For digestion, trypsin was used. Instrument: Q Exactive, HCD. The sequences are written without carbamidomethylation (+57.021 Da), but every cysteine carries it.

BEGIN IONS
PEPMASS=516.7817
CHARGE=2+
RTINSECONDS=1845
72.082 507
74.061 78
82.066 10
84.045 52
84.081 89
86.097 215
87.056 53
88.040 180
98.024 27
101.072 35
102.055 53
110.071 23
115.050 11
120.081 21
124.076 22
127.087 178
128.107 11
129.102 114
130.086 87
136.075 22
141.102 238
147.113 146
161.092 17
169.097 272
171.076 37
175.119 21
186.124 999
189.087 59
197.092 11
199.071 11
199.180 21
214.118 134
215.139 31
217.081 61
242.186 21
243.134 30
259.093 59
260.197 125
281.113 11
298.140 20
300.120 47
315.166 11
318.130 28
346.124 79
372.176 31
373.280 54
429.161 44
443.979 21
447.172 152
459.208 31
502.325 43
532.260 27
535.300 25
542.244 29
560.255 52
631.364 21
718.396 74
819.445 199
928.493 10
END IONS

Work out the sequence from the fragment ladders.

The precursor's neutral mass is 1031.549 Da, given m/z 516.7817 and charge 2+.

From a start of water plus a proton (19.018), the y ions read from the C-terminal end:
y1 147.113: +128.095 = K
y2 260.197: +113.084 = L/I
y3 373.280: +113.083 = L/I
y4 502.325: +129.045 = E
y5 631.364: +129.039 = E
y6 718.396: +87.032 = S
y7 819.445: +101.049 = T
Between the last y ion and the whole peptide (MH+): 213.11 = a gap (could be G + R, or N + V, in either order)

The b ions, taken from the N-terminus, build up from a proton (1.007):
b2 214.118: +213.111 = a gap (could be G + R, or N + V, in either order)
b3 315.166: +101.048 = T

These singly charged ions give only part of the sequence: {213.111}TSEELLK. Any L could be I.

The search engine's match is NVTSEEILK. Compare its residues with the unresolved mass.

NV accounts for the 213.111 gap (calc. 213.111).
Its calculated mass is 1031.550 Da, and the precursor gives 1031.549.

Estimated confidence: 99%
Ion assignments: a2 at 186.124, imm. V at 72.082, imm. L/I at 86.097, y7 at 819.445, internal-TSEE at 447.172, y1 at 147.113, b2 at 214.118, y2 at 260.197, y1-H2O at 129.102, imm. K-NH3 at 84.081, y1-NH3 at 130.086, internal-SEE at 346.124, imm. T at 74.061, y6 at 718.396, internal-SE at 217.081, internal-EE at 259.093, internal-TS at 189.087, y3 at 373.280, imm. E at 102.055, a1 at 87.056, imm. E-H2O at 84.045, internal-TSE-H2O at 300.120, y4 at 502.325, internal-TS-H2O at 171.076, internal-EI-CO at 215.139, internal-EEI at 372.176, internal-SEEI at 459.208, internal-EI at 243.134, internal-TSE at 318.130, y2-H2O at 242.186, y5 at 631.364, b3-NH3 at 298.140, internal-TS-CO at 161.092, b2-NH3 at 197.092, internal-SE-H2O at 199.071, b3 at 315.166